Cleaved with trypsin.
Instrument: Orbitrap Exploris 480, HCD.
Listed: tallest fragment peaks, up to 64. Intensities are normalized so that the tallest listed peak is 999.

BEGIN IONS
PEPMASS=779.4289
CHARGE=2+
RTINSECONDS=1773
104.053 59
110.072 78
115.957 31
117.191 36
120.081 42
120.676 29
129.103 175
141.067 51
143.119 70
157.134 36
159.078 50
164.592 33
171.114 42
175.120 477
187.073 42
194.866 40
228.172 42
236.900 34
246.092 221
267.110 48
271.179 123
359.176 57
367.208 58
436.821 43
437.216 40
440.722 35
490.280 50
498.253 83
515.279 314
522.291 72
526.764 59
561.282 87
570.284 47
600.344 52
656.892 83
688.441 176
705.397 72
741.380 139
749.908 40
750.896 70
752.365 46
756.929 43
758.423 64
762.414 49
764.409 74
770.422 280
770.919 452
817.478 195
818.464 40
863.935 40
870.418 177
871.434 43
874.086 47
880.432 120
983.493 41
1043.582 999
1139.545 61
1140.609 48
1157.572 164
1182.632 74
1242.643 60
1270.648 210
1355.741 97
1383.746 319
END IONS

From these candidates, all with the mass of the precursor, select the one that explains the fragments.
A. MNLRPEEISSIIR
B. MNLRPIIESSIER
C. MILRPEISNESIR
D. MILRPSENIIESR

Candidate A. b and y ions matched: 16 for A, 9 for B, 3 for C and 2 for D.

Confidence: confident, 99%
Ions assigned:
y9: 1043.582
y1: 175.120
p-NH3++: 770.919
b12: 1383.746
b4: 515.279
p-H2O++: 770.422
b2: 246.092
b11: 1270.648
y7: 817.478
b7: 870.418
y6: 688.441
b10: 1157.572
b6: 741.380
y2-NH3: 271.179
a12: 1355.741
y11++: 656.892
b4-NH3: 498.253
y10-NH3: 1182.632
y12-NH3++: 705.397
y9++: 522.291
b10-H2O: 1139.545
b9-H2O++: 526.764
imm M: 104.053
b3: 359.176
y10++: 600.344
b10-H2O++: 570.284
b8: 983.493